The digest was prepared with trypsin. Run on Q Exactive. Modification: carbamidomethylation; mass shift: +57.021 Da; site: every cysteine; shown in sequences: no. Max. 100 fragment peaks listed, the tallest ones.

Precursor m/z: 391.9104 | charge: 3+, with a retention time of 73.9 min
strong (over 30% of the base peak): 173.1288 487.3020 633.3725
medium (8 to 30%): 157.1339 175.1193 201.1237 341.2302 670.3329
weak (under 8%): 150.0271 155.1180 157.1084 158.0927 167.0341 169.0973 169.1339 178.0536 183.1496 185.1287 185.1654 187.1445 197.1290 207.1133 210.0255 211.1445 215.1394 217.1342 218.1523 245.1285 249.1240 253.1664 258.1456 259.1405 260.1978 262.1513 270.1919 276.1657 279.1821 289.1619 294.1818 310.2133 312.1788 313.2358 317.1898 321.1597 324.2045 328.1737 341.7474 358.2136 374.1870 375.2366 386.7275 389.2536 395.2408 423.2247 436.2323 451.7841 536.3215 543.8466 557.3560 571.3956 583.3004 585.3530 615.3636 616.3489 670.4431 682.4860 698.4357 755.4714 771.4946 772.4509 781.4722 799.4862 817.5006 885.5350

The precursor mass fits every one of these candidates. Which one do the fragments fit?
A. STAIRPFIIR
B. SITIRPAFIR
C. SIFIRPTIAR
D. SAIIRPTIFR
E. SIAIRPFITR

Best fit: E
Ion types: b and y; matched: 2 for A, 4 for B, 4 for C, 7 for D and 11 for E.

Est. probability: 99%
Fragment annotation: 157.1084 -> y1-H2O | 157.1339 -> IA-CO internal | 158.0927 -> y1-NH3 | 173.1288 -> a2 | 175.1193 -> y1 | 185.1287 -> IA internal | 187.1445 -> IT-CO internal | 197.1290 -> IT-H2O internal | 201.1237 -> b2 | 215.1394 -> IT internal | 217.1342 -> PF-CO internal | 245.1285 -> PF internal | 259.1405 -> y2-NH3 | 270.1919 -> IR internal | 276.1657 -> y2 | 317.1898 -> y5++ | 341.2302 -> AIR internal | 358.2136 -> PFI internal | 386.7275 -> y6-NH3++ | 389.2536 -> y3 | 395.2408 -> y6++ | 451.7841 -> y7++ | 487.3020 -> y8++ | 536.3215 -> y4 | 543.8466 -> y9++ | 615.3636 -> y5-H2O | 616.3489 -> y5-NH3 | 633.3725 -> y5 | 772.4509 -> y6-NH3 | 885.5350 -> y7-NH3